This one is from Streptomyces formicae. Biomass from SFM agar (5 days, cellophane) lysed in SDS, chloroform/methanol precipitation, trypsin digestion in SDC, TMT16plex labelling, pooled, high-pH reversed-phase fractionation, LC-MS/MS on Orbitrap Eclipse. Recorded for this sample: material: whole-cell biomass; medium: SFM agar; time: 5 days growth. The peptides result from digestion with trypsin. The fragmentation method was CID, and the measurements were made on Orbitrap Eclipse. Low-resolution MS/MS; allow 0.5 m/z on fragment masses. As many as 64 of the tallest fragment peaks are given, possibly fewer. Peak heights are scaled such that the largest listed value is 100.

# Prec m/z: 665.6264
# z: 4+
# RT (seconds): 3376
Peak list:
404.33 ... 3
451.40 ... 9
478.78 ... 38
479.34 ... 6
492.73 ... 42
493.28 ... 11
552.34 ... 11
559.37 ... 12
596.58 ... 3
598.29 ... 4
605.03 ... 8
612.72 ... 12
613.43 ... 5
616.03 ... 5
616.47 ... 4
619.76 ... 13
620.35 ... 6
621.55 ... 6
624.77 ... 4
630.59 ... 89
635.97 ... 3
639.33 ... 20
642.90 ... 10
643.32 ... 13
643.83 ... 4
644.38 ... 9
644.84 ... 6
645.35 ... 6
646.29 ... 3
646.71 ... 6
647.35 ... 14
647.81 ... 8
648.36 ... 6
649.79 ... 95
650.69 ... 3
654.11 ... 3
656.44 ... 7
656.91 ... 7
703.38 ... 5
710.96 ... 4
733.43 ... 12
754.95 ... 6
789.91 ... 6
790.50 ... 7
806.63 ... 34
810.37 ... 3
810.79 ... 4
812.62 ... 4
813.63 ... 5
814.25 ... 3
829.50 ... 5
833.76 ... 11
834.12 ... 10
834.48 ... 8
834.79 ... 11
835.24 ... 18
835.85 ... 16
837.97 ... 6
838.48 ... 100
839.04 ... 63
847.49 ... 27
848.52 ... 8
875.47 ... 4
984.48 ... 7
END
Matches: {"[TMTpro]-VVTEGGHPASGRPQLM[Oxidation]GITK[TMTpro]": 0.99}
PTMs: a TMTpro tag on the N-terminus, oxidation on M16 and a TMTpro tag on K20
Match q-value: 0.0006
Order taken from the database: V2-E4, A9-S10, G11-I18
Assignments:
838.48,y13++
492.73,b7++
847.49,b6
643.32,y16+++
733.43,b4
559.37,y13+++
552.34,y2
451.40,y1
848.52,b6 isotope
790.50,b5
984.48,b7
789.91,y12++
620.35,b10++
710.96,y10++
404.33,b1